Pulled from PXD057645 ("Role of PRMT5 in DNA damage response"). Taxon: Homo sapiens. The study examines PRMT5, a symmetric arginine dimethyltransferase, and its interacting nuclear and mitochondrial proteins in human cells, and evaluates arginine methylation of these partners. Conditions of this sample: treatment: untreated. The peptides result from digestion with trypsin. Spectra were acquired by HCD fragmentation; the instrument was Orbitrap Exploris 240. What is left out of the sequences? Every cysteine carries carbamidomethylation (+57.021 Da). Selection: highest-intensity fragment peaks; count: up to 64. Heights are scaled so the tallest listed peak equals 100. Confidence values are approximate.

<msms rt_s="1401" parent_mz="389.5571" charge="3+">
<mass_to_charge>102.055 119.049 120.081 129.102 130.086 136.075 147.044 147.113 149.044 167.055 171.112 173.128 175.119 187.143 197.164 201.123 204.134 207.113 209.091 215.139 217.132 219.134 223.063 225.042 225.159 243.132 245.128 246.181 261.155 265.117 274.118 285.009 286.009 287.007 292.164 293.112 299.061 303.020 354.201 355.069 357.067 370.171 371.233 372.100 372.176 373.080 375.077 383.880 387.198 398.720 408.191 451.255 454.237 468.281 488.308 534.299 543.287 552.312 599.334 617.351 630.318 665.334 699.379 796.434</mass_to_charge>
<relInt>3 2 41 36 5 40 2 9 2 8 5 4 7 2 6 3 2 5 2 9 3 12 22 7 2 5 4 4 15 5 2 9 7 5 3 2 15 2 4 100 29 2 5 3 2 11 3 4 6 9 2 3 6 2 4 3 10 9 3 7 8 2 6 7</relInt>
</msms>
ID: KIEPFYKGGK
Reliability: firm, 99%
Mods: none | Calculated monoisotopic mass: 1165.6495 Da | Precursor mass error: -0.1 ppm | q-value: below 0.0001 | Precursor neutral mass: 1165.649 Da | Order not fixed by the main ion series: K1-E3, Y6-K7
Peak annotations: 102.055 Imm-E, 120.081 Imm-F, 129.102 y1-H2O, 130.086 y1-NH3, 136.075 Imm-Y, 147.113 y1, 204.134 y2, 225.159 b2-NH3, 261.155 y3, 354.201 b3-NH3, 383.880 parent-NH3³⁺, 398.720 y7²⁺, 408.191 internal-PFY, 451.255 b4-NH3, 454.237 y8-H2O²⁺, 468.281 b4, 552.312 y5, 699.379 y6, 796.434 y7